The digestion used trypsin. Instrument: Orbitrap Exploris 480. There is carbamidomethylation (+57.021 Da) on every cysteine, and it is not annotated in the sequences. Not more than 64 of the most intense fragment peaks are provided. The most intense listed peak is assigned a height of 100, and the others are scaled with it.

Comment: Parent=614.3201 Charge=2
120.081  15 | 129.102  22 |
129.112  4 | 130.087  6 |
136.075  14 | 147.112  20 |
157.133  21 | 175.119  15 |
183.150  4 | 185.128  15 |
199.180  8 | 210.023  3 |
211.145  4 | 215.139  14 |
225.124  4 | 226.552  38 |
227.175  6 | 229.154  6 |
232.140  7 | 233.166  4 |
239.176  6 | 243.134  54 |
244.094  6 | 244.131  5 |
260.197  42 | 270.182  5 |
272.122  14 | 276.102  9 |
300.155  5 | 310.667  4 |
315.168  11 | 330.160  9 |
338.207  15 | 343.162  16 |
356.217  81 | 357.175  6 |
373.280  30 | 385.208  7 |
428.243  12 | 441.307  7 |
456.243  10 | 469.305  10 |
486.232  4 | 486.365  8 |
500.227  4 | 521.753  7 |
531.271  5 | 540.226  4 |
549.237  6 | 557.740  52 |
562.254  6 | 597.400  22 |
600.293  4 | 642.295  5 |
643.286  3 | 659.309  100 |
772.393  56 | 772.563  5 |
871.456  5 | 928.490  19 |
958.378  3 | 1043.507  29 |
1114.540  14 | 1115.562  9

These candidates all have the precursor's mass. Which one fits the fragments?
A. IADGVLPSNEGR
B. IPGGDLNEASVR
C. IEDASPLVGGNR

A fits best. Matching b and y ions: 14 for A, 3 for B and 3 for C.

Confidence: firm
Fragment assignments:
m/z 129.112: imm R
m/z 157.133: a2
m/z 175.119: y1
m/z 185.128: b2
m/z 232.140: y2
m/z 244.094: int. ADG
m/z 270.182: int. GVL
m/z 272.122: int. DGV
m/z 300.155: b3
m/z 330.160: y6^2+
m/z 343.162: int. ADGV
m/z 357.175: b4
m/z 385.208: int. DGVL
m/z 456.243: b5
m/z 562.254: y5
m/z 642.295: y6-17
m/z 659.309: y6
m/z 772.393: y7
m/z 871.456: y8
m/z 928.490: y9
m/z 1043.507: y10
m/z 1114.540: y11